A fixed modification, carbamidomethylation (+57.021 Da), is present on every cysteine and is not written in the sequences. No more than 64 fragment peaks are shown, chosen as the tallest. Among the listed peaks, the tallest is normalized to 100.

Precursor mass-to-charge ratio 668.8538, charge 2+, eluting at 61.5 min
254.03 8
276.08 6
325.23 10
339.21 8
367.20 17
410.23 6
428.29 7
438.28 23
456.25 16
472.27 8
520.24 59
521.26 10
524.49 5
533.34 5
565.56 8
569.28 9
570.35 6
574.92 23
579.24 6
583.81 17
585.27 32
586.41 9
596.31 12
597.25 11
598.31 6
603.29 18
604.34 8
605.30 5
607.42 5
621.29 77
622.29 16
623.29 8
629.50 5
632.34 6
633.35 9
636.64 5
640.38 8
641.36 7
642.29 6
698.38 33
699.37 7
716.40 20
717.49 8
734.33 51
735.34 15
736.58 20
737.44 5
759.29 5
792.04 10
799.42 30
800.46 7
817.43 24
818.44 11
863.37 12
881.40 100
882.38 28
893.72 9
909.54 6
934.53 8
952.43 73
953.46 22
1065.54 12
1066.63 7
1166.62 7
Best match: GLTIAFLTDEEK (99%)
Chemical formula: C60H97N13O21
Calculated monoisotopic mass: 1335.6922 Da
Intensity explained: 79%
Cleavages seen: 9 of 11
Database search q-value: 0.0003
Protein: RNA helicase (TCDM_04204, V5B1V6)
Location: 381-392
Organism: Trypanosoma cruzi
Precursor neutral mass: 1335.693 Da
Marked peaks:
254.03 8 b3-H2O
276.08 6 y2
325.23 10 ?
339.21 8 ?
367.20 17 b4-H2O
410.23 6 ?
428.29 7 a5
438.28 23 b5-H2O
456.25 16 b5
472.27 8 ?
520.24 59 y4
521.26 10 y4 13C
524.49 5 ?
533.34 5 y9^2+
565.56 8 ?
569.28 9 ?
570.35 6 ?
574.92 23 y10-H2O^2+
579.24 6 ?
583.81 17 y10^2+
585.27 32 b6-H2O
586.41 9 b6-H2O 13C
596.31 12 ?
597.25 11 ?
598.31 6 ?
603.29 18 b6
604.34 8 b6 13C
605.30 5 ?
607.42 5 ?
621.29 77 y5
622.29 16 y5 13C
623.29 8 ?
629.50 5 ?
632.34 6 ?
633.35 9 ?
636.64 5 ?
640.38 8 y11^2+
641.36 7 ?
642.29 6 ?
698.38 33 b7-H2O
699.37 7 b7-H2O 13C
716.40 20 b7
717.49 8 b7 13C
734.33 51 y6
735.34 15 y6 13C
736.58 20 ?
737.44 5 ?
759.29 5 ?
792.04 10 ?
799.42 30 b8-H2O
800.46 7 ?
817.43 24 b8
818.44 11 b8 13C
863.37 12 y7-H2O
881.40 100 y7
882.38 28 y7 13C
893.72 9 ?
909.54 6 ?
934.53 8 y8-H2O
952.43 73 y8
953.46 22 y8 13C
1065.54 12 y9
1066.63 7 y9 13C
1166.62 7 y10

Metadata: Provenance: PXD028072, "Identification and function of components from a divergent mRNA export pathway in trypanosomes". Origin (species): Trypanosoma cruzi Dm28c. Peptides were produced with trypsin as the protease. Recorded on LTQ Orbitrap XL ETD. MS2 resolution: low (0.5 m/z tolerance).